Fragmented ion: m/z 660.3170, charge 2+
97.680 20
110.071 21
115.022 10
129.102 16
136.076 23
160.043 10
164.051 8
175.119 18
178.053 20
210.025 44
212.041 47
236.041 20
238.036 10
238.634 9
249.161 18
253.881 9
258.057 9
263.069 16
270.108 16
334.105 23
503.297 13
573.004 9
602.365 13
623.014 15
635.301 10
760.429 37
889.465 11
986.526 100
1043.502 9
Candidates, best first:
1. ADM[+15.9949]PESAVLNTR (0.99)
Mods: oxidation on M3 | Elemental formula: C53H90N16O21S | Monoisotopic mass: 1318.6187 Da | Bonds covered: 6 of 11 | Protein: Uncharacterized protein (LtaPh_2900400, A0A640KKK9) | Position in protein: 228-239 | Protein's organism: Leishmania tarentolae | Measured neutral mass: 1318.619 Da
Marked peaks: y1+ (175.119) | b3-CH4SO+ (270.108) | b3+ (334.105) | y4+ (503.297) | y5+ (602.365) | y7+ (760.429) | y8+ (889.465) | y9+ (986.526)

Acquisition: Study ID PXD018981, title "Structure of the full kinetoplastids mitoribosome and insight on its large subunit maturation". Species listed for the study: Leishmania tarentolae and Trypanosoma cruzi cruzi. Proteins were digested with trypsin. Acquired on Q Exactive.